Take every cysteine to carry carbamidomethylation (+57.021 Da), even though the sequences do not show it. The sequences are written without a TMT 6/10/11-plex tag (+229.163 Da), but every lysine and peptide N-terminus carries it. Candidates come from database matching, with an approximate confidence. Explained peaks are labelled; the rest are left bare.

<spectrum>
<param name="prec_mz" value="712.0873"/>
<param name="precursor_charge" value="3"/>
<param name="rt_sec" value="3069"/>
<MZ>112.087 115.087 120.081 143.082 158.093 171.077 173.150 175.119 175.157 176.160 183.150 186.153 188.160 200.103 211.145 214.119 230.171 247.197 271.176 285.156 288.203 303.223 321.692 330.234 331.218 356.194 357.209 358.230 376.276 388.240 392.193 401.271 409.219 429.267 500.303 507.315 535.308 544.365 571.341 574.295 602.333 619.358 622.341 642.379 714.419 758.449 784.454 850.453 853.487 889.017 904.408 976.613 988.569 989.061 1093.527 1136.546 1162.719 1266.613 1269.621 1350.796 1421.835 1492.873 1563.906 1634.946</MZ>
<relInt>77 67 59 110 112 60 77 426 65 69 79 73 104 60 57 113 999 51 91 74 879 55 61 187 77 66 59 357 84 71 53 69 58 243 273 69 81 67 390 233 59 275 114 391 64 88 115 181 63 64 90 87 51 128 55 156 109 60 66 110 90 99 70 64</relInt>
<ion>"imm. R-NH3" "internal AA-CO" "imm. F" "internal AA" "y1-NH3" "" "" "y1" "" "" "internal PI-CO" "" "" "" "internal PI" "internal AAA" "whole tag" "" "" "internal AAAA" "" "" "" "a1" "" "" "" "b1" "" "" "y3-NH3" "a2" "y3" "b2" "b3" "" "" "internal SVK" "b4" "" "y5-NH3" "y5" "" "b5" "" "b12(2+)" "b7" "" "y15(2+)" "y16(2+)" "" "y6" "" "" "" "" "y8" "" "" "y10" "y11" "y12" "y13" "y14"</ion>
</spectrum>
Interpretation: QAAAAAASTSVKPIFSR (prob. 0.99)
PTMs: only the fixed ones | Calculated monoisotopic mass: 2133.2312 Da | Precursor error: +4.2 ppm | Explained intensity: 62% | Protein match: NADH dehydrogenase [ubiquinone] 1 alpha subcomplex subunit 6 (Ndufa6, Q9CQZ5) | Residues: 10-26 | Protein's organism: Mus musculus | Measured neutral mass: 2133.240 Da | Order not fixed by the main ion series: S8-T9, S10-V11, P13-I14, F15-S16

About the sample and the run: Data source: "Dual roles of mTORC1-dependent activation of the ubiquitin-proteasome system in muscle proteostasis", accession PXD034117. The material is from Mus musculus. Sample details: material: skeletal muscle. Peptides were generated by digestion with trypsin. The mass spectrometer used for acquisition was Q Exactive HF.